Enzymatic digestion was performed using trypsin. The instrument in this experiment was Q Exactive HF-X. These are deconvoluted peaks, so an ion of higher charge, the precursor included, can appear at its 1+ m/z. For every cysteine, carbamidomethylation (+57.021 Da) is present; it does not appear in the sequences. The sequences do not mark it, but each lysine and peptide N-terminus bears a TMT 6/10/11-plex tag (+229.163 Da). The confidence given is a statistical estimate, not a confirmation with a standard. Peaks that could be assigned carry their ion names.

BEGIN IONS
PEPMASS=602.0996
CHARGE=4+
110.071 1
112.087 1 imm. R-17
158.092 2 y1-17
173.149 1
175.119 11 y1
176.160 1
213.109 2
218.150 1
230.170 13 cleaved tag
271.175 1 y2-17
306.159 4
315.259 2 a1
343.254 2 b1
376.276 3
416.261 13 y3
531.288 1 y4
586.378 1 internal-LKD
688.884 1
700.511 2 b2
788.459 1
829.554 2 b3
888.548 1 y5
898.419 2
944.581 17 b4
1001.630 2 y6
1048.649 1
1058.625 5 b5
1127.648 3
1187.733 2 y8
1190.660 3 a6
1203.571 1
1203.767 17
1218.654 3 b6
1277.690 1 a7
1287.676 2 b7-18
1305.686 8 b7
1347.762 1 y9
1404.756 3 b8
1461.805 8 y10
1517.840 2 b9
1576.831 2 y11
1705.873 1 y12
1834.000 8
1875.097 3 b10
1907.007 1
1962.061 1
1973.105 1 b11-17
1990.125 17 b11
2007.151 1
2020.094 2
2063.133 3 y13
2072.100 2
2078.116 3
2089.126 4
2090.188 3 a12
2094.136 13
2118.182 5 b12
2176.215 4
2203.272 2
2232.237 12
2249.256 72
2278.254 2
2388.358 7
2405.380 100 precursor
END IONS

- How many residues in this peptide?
  14 residues in total.

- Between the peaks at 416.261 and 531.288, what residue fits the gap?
  The distance between the peaks is 115.027, which fits the residue mass of aspartate (D), 115.027.

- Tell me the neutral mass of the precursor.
  It comes to 2404.369 Da, via (m/z − 1.00728) × 4.

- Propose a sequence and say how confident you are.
  LKEDNCSVLKDQLR
ID confidence: confident

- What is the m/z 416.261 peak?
  The peak at m/z 416.261 is the ion y3, which here means the last 3 residues (QLR), charge 1+.